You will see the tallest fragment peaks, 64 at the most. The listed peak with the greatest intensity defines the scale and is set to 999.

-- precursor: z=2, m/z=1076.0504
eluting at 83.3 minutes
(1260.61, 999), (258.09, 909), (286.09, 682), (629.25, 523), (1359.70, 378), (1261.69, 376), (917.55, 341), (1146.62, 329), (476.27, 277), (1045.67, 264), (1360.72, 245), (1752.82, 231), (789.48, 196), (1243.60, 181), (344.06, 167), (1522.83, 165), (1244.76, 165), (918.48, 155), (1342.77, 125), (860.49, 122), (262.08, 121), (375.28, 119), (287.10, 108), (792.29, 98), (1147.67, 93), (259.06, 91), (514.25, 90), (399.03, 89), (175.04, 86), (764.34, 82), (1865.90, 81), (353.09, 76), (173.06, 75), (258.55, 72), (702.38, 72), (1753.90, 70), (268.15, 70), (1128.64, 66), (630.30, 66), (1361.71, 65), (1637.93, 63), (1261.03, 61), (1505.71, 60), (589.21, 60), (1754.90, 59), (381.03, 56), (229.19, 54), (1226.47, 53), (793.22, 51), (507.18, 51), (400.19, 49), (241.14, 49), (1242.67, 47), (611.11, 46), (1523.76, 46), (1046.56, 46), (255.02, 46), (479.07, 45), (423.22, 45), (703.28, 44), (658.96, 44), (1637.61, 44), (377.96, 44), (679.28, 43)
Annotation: 175.04: y1+ +R, 262.08: y2+ +S, 375.28: y3+ +L, 476.27: y4+ +T, 589.21: y5+ +L, 702.38: y6+ +L, 789.48: y7+ +S, 860.49: y8+ +A, 917.55: y9+ +G, 1045.67: y10+ +Q, 1146.62: y11+ +T, 1260.61: y12+ +N, 1359.70: y13+ +V, 1522.83: y14+ +Y, 1637.93: y15+ +D, 1752.82: y16+ +D, 1865.90: y17+ +L, 173.06: b1+ +(cam)-D, 286.09: b2+ +L, 399.03: b3+ +L, 514.25: b4+ +D, 629.25: b5+ +D, 792.29: b6+ +Y, 1128.64: y11-H2O+, 1242.67: y12-H2O+, 1243.60: y12-NH3+, 1342.77: y13-NH3+, 1505.71: y14-NH3+, 268.15: b2-H2O+, 611.11: b5-H2O+, 258.09: a2+, 764.34: a6+, 630.30: b5+ 13C, 793.22: b6+ 13C, 918.48: y9+ 13C, 1046.56: y10+ 13C, 1147.67: y11+ 13C, 1244.76: y12-NH3+ 13C, 1360.72: y13+ 13C, 1523.76: y14+ 13C, 1753.90: y16+ 13C
Candidate peptides:
* (cam)-DLLDDYVNTQGASLLTLSR, 70%
* D(cam)LLDDYVNTQGASLLTLSR, 15%
The site of the modification is ambiguous.

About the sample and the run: Proteolytic enzyme: trypsin. Fragmentation by HCD. Expect fragment mass errors of up to 0.5 m/z.